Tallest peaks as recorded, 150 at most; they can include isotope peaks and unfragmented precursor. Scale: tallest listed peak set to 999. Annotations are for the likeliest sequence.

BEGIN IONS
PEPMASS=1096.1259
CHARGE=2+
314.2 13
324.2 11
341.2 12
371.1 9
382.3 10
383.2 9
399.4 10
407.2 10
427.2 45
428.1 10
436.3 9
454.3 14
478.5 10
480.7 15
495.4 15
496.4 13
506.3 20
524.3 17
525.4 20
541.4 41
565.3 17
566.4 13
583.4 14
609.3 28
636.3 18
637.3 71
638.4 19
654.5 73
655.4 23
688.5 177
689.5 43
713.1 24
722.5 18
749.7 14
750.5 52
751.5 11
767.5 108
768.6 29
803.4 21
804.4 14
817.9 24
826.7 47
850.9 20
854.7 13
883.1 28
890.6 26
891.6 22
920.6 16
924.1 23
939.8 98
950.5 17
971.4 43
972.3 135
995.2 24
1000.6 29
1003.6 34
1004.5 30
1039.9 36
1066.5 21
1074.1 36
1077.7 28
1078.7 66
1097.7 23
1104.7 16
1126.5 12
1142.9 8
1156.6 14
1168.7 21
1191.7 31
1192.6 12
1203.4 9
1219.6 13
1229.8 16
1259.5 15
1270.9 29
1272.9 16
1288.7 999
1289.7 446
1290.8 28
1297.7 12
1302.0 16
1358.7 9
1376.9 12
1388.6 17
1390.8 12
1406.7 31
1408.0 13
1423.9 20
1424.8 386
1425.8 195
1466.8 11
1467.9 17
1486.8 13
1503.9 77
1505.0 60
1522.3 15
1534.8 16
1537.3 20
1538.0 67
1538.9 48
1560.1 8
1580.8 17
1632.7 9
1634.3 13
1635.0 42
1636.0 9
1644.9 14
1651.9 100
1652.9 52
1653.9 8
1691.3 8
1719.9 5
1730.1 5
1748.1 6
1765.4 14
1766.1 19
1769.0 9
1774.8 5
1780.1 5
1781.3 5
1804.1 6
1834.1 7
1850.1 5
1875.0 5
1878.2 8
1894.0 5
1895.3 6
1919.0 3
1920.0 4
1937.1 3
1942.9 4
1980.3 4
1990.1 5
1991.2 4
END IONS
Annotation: 688.5: y5 | 803.4: y6 +D | 890.6: y7 +S | 1003.6: y8 +L | 1191.7: y10 +ST | 1288.7: y11 +P | 1424.8: y12 +K[+8.0142] | 713.1: y12^2 | 1538.0: y13 +I | 1651.9: y14 +N | 826.7: y14^2 | 883.1: y15^2 +I | 939.8: y16^2 +L | 427.2: b4 | 654.5: b6 +IN | 767.5: b7 +I | 1000.6: b9 +K[+8.0142]P | 1503.9: b14 | 1406.7: y12-H2O | 1635.0: y14-NH3 | 637.3: b6-NH3 | 750.5: b7-NH3 | 428.1: b4 isotope | 638.4: b6-NH3 isotope | 655.4: b6 isotope | 689.5: y5 isotope | 751.5: b7-NH3 isotope | 768.6: b7 isotope | 804.4: y6 isotope | 1192.6: y10 isotope | 1289.7: y11 isotope | 1425.8: y12 isotope | 1505.0: b14 isotope | 1538.9: y13 isotope | 1636.0: y14-NH3 isotope | 1652.9: y14 isotope
Suggested sequence: LAELINIK[+8.0142]PSTLSDYLNLR[+10.0083] (confidence 0.99)
Matched intensity: 69%
Cleavages seen: 11 of 18
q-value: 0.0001
From protein: Phage cI-like repressor (NWMN_1921, A0A0H3KDZ7)
Position in protein: 27-45
Taxon: Staphylococcus aureus
Neutral mass: 2190.237 Da
Residues the ladder does not order: L1-E3, S10-T11, Y15-R19

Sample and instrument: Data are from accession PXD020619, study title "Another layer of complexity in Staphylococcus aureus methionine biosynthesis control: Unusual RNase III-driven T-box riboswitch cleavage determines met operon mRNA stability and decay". organism=Staphylococcus aureus subsp. aureus str. Newman. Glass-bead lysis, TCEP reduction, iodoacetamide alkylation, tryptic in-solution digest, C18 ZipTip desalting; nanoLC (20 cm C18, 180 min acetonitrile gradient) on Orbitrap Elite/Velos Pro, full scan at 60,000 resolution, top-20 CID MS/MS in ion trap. Experimental condition: strain: Newman; material: cells; medium: chemically defined medium without methionine; treatment: methionine addition after methionine deprivation; dose: 10 mM methionine. Digestion protease: trypsin. Fragment masses are of low resolution, good to about 0.5 m/z.